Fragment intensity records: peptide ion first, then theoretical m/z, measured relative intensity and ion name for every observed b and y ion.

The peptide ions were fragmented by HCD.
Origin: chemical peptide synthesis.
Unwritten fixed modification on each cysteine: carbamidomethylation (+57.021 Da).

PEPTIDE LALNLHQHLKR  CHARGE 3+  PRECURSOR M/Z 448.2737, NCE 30
175.119 34 y1
185.128 37 b2
409.741 28 y6 2+
466.283 29 y7 2+
523.304 44 y8 2+
553.357 22 y4
579.846 100 y9 2+
615.365 86 y10 2+
681.415 17 y5
818.474 22 y6

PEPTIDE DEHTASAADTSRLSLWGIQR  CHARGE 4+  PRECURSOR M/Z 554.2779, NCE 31
175.119 19 y1
303.178 21 y2
330.185 8 y5 2+
356.648 2 b7 2+
382.136 17 b3
416.262 16 y3
473.283 100 y4
483.183 10 b4
554.297 44 y15 3+
600.283 2 b17 3+
608.352 17 y10 2+
621.771 7 b12 2+
658.875 47 y11 2+
659.362 65 y5
678.313 3 b13 2+
712.290 14 b7
716.389 64 y12 2+
721.829 32 b14 2+
751.907 27 y13 2+
778.371 14 b15 2+
787.426 10 y14 2+

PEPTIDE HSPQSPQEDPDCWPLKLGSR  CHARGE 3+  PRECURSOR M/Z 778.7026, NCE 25
175.119 12 y1
225.098 52 b2
385.748 11 y7 2+
432.257 8 y4
558.803 15 y9 2+
664.843 69 y11 2+
673.436 8 y6
770.488 24 y7
899.433 23 y15 2+
942.949 22 y16 2+
1006.422 25 b9
1006.978 12 y17 2+
1055.505 100 y18 2+
1099.021 11 y19 2+
1218.502 10 b11
1328.678 24 y11

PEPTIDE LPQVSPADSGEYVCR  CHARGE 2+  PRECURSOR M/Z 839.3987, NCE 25
175.119 2 y1
211.144 6 b2
335.150 4 y2
339.203 18 b3
434.218 1 y3
438.271 25 b4
525.303 33 b5
577.251 9 y10 2+
597.281 6 y4
620.767 5 y11 2+
693.393 2 b7
734.330 7 y13 2+
782.857 83 y14 2+
783.345 23 y6
808.420 7 b8
870.377 18 y7
895.452 1 b9
985.404 5 y8
1056.442 4 y9
1081.516 3 b11
1153.494 100 y10
1240.526 80 y11
1339.595 30 y12
1343.648 2 b13
1467.653 17 y13

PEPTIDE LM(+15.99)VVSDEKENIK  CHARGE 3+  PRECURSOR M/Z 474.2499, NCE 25
147.113 8 y1
260.197 1 y2
261.127 33 b2
316.192 4 y5 2+
360.195 11 b3
374.240 3 y3
380.714 42 y6 2+
438.227 3 y7 2+
459.264 6 b4
459.734 1 b8 2+
481.743 23 y8 2+
503.282 7 y4
524.255 1 b9 2+
531.277 32 y9 2+
546.296 1 b5
580.812 100 y10 2+
631.377 3 y5
637.818 1 b11 2+
654.329 46 y11 2+
661.323 5 b6
760.420 2 y6
790.365 1 b7
875.447 2 y7
962.479 12 y8
1047.503 1 b9
1061.547 3 y9
1161.546 1 b10